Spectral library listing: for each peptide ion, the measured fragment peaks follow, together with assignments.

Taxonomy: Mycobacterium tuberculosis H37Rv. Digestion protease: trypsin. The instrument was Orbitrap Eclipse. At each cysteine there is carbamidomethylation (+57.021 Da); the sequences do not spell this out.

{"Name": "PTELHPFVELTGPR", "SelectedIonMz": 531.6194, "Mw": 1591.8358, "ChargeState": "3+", "ms2": [[110.071, 32, "imm(H)"], [119.049, 17], [120.081, 15, "imm(F)"], [127.086, 5], [129.102, 8], [136.075, 8], [147.112, 6], [155.118, 7], [159.113, 6], [162.103, 6], [171.112, 12, "a2"], [173.056, 8], [173.092, 8], [173.128, 7], [175.119, 22, "y1"], [181.654, 9], [183.150, 7], [185.165, 8], [187.071, 6], [187.108, 32], [187.144, 8], [199.108, 8, "b2"], [201.123, 13], [203.121, 5], [209.140, 6], [215.140, 7], [217.133, 28], [226.153, 7], [235.118, 8], [237.134, 8], [244.165, 7], [245.128, 20], [251.150, 7], [255.146, 5, "y2-17"], [272.171, 5, "y2"], [282.181, 7], [288.202, 6], [289.650, 7, "b5(2+)"], [310.139, 7, "b3-18"], [312.166, 6, "y3-17"], [318.193, 6], [328.152, 8, "b3"], [329.194, 12, "y3"], [344.187, 13], [357.250, 27], [371.142, 10], [380.193, 9, "internal-ELH"], [386.212, 9], [397.715, 24], [403.231, 11], [405.226, 8], [411.711, 9, "b7(2+)"], [413.238, 5, "a4"], [416.262, 9], [423.235, 9], [429.730, 5], [430.242, 20, "y4"], [441.234, 12, "b4"], [443.237, 40], [453.249, 10], [469.315, 8], [481.243, 13, "internal-TELH"], [487.300, 15], [495.200, 7], [496.281, 5], [504.292, 8], [508.284, 15, "y9(2+)"], [513.216, 20], [522.306, 5], [543.327, 16, "y5"], [547.306, 12], [550.302, 21, "a5"], [567.806, 14, "y10-18(2+)"], [571.384, 18], [572.354, 27], [577.316, 6], [578.295, 25, "b5"], [590.306, 13], [616.342, 18], [632.367, 16], [672.370, 41, "y6"], [684.472, 9], [687.361, 22], [697.372, 7], [733.382, 5], [744.417, 11], [746.462, 7], [748.403, 23, "y13(2+)"], [762.424, 20], [763.415, 60], [771.437, 57, "y7"], [828.371, 9], [831.487, 6], [858.455, 11], [861.451, 6], [862.479, 19], [875.499, 5], [918.504, 34, "y8"], [949.512, 20], [1015.559, 100, "y9"]]}
Reliability: very strong, 99%